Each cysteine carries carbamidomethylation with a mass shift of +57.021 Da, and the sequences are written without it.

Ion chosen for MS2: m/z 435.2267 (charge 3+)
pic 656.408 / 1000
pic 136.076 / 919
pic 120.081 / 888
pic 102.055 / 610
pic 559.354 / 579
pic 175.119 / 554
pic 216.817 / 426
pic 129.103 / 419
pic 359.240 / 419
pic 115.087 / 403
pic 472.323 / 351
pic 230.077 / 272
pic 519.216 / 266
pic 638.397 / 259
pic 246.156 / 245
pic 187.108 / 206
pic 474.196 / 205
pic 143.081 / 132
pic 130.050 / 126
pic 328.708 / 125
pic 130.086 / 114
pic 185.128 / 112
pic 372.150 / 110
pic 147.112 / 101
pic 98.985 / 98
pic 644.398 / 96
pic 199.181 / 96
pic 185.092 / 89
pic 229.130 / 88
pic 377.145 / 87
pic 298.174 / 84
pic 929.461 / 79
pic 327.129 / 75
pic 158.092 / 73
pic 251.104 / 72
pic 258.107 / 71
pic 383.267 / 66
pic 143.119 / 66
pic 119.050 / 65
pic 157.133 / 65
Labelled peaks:
ion	m/z
imm. E	102.055
a2	115.087
imm. F	120.081
b2	143.081
IA-CO internal	157.133
y1-NH3	158.092
y1	175.119
PS internal	185.092
IA internal	185.128
y2-NH3	229.130
DN internal	230.077
y2	246.156
b3	258.107
PSL internal	298.174
y6++	328.708
y3	359.240
b4	372.150
DNF internal	377.145
y4	472.323
b5	519.216
y5	559.354
y6-H2O	638.397
y6	656.408
Possible peptides:
- AADNFEPSLIAR | firm, 99%
Mods: none; Elemental formula: C57H90N16O19; Cleavages seen: 10 of 11; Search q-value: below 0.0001; From protein: Arginine--tRNA ligase (argS, Q8DRW2); Location: 498-509; Precursor neutral mass: 1302.658 Da; Stretches of unproven order: none

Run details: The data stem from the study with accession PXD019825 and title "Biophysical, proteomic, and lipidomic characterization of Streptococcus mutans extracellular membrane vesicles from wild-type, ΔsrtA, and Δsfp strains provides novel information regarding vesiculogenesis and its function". Sample species: Streptococcus mutans serotype C. Sample conditions: material: cytoplasmic membrane; medium: Terleckyj defined medium; genotype: srtA deletion. The proteins were cleaved with trypsin. Data were collected on Q Exactive HF.